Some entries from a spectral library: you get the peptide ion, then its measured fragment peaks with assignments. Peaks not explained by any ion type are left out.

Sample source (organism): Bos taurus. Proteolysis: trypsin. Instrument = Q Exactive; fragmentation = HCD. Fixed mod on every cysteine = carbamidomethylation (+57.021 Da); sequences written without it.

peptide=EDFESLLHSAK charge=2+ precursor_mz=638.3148
147.113;569 <y1>
201.123;209 <y2-NH3>
227.065;186 <b2-H2O>
245.075;437 <b2>
277.118;219 <FE internal>
305.183;404 <y3>
374.133;210 <b3-H2O>
442.239;509 <y4>
516.276;210 <y9^2>
555.329;420 <y5>
629.308;587 <prec-H2O^2>
668.405;297 <y6>
755.439;999 <y7>
884.485;556 <y8>
1031.534;244 <y9>
Match confidence: 0.99